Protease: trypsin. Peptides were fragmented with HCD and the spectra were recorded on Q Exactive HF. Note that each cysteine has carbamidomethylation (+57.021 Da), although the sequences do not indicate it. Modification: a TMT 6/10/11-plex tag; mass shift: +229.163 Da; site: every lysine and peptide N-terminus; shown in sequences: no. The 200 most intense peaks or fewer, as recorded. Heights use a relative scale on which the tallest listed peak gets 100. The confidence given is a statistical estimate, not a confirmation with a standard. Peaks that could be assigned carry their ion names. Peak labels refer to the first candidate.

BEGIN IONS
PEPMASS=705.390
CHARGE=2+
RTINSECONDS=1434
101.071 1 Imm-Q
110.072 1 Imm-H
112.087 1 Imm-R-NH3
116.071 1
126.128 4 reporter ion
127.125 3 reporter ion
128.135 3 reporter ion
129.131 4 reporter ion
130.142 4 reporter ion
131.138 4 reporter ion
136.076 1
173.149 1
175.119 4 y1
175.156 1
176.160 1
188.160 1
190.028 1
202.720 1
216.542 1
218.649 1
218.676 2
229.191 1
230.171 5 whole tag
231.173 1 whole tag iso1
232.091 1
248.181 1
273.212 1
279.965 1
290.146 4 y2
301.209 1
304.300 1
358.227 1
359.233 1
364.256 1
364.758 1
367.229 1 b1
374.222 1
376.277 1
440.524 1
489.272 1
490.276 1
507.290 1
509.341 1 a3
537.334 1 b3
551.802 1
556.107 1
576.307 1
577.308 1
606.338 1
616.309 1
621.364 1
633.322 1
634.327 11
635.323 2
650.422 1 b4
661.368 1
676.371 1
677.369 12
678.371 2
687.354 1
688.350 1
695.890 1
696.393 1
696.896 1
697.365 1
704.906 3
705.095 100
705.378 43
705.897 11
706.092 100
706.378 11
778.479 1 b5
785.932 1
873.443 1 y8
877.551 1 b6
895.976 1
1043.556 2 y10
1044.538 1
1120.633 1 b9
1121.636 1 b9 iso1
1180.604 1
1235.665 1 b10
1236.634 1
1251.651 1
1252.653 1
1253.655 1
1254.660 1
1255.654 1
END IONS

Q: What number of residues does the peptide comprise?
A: Its length is 11 residues.

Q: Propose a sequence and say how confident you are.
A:
  HGILQVAGDDR | almost certain

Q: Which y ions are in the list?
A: y1, y2, y8 and y10.

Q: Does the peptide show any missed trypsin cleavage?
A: No missed cleavages.